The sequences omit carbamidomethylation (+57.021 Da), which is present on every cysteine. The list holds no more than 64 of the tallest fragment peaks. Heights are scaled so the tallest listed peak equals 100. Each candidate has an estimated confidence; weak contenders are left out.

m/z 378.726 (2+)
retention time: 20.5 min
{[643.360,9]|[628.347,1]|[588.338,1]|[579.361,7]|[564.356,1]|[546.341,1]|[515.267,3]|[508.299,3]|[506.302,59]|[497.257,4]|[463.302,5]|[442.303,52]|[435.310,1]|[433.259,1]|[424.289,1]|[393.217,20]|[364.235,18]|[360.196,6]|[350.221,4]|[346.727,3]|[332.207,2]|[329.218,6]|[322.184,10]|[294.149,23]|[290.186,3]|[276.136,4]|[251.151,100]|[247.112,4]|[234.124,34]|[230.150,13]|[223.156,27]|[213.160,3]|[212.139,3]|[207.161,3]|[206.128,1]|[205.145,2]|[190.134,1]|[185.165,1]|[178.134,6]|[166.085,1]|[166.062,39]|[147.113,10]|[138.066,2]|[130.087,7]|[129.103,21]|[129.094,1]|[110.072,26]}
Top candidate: IHIVM(ox)K - 99%
PTMs: oxidation on M5
Monoisotopic mass: 755.4364 Da
Share of listed intensity explained: 80%
Bond coverage: 5 of 5
Protein match: U6 snRNA-associated Sm-like protein LSm5 (LSM5, Q9Y4Y9)
Position in protein: 26-31
Taxon: Homo sapiens
Precursor neutral mass: 755.437 Da
Interpreted peaks: 251.15 [b2]; 506.30 [y4]; 442.30 [y4-CH4SO]; 223.16 [a2]; 110.07 [immonium H]; 294.15 [y2]; 129.10 [y1-H2O]; 393.22 [y3]; 364.24 [b3]; 230.15 [y2-CH4SO]; 322.18 [y5++]; 147.11 [y1]; 643.36 [y5]; 130.09 [y1-NH3]; 579.36 [y5-CH4SO]; 329.22 [y3-CH4SO]; 360.20 [int(IVM(ox))]; 463.30 [b4]; 350.22 [int(HIV)]; 276.14 [y2-H2O]; 497.26 [int(HIVM(ox))]; 247.11 [int(VM(ox))]; 213.16 [int(IV)]; 290.19 [y5-CH4SO++]; 346.73 [p-CH4SO++]; 546.34 [b5-CH4SO]; 435.31 [a4]; 185.17 [int(IV-CO)]

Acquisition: This one is from Homo sapiens. For digestion, trypsin was used. Fragmented using HCD.